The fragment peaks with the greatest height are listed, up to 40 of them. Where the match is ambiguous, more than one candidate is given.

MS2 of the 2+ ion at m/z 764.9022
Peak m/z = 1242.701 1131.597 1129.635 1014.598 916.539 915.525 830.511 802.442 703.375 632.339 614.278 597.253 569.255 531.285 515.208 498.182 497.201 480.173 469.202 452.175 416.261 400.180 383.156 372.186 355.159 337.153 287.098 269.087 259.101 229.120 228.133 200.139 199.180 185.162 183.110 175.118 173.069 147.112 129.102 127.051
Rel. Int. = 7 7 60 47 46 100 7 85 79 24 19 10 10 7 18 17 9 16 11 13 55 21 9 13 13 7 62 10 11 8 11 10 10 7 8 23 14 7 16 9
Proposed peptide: N(deam)GNLDVLVATDVAAR (confidence 0.75); NGN(deam)LDVLVATDVAAR (confidence 0.25)
Species: Streptococcus pneumoniae
Ion assignments (top candidate): [(175.118, "y_1+"), (200.139, "internal-NL-CO"), (228.133, "internal-NL"), (229.120, "internal-LD"), (259.101, "a_3+"), (269.087, "b_3-H2O+"), (287.098, "b_3+"), (372.186, "a_4+"), (383.156, "b_4-NH3+"), (400.180, "b_4+"), (416.261, "y_4+"), (497.201, "b_5-H2O+"), (498.182, "b_5-NH3+"), (515.208, "b_5+"), (531.285, "y_5+"), (597.253, "b_6-NH3+"), (614.278, "b_6+"), (632.339, "y_6+"), (703.375, "y_7+"), (802.442, "y_8+"), (915.525, "y_9+"), (1014.598, "y_10+"), (1242.701, "y_12+")]

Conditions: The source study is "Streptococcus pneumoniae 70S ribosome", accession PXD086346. Species sampled: Streptococcus pneumoniae TIGR4. Enzyme used for proteolysis: trypsin. The instrument in this experiment was Q Exactive HF.